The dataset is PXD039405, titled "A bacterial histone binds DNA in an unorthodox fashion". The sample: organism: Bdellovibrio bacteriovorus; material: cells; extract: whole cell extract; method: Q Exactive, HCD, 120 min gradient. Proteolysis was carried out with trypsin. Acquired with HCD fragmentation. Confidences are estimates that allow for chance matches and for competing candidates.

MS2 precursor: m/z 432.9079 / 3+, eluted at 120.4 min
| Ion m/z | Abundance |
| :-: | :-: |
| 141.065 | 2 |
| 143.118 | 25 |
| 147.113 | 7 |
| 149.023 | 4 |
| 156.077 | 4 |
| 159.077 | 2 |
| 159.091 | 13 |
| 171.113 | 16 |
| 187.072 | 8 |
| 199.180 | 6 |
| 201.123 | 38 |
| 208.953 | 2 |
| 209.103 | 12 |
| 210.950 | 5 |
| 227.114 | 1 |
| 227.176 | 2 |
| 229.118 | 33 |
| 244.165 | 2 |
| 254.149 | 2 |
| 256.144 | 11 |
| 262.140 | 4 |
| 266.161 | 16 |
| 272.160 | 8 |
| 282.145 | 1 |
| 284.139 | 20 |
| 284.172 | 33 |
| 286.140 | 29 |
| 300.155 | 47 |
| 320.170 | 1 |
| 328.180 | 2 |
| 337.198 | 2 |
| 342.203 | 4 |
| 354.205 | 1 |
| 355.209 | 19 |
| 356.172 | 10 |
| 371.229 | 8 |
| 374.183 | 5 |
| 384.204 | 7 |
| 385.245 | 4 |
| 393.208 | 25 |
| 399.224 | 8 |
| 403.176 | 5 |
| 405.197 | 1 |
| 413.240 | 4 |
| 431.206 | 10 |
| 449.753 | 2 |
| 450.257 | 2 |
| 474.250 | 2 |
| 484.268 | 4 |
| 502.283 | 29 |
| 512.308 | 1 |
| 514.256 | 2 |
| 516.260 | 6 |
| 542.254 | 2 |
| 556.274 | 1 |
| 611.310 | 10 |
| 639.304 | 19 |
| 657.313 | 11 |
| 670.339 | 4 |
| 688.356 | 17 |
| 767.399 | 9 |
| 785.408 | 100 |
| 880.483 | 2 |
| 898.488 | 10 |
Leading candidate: VADLLPWFAHK (high)
Chemical formula: C64H93N15O14; Calculated mass: 1295.7026 Da; Precursor mass error: -0.6 ppm; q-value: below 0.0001; Protein match: D-alanyl-D-alanine carboxypeptidase (B9G79_09330, A0A1Z3N8L2); Residues: 78-88; Neutral mass: 1295.702 Da; Order not shown by the fragments: V1-A2, W7-F8
Peak labels: 785.408 is y6, 300.155 is internal ADL, 201.123 is internal DL-CO, 229.118 is internal DL, 284.172 is y2, 286.140 is b3, 143.118 is a2, 393.208 is y6++, 284.139 is internal PW, 639.304 is internal PWFAH, 355.209 is y3, 688.356 is y5, 266.161 is y2-H2O, 171.113 is b2, 159.091 is imm. W, 209.103 is internal AH, 256.144 is internal PW-CO, 898.488 is y7, 356.172 is internal FAH, 431.206 is internal PWF, 187.072 is internal AD, 371.229 is a4, 399.224 is b4, 147.113 is y1, 199.180 is internal LL-CO, 484.268 is y4-H2O, 342.203 is internal DLL, 413.240 is internal ADLL, 337.198 is y3-H2O, 159.077 is internal AD-CO, 450.257 is y7++ M+1, 449.753 is y7++, 227.176 is internal LL, 542.254 is internal WFAH, 512.308 is b5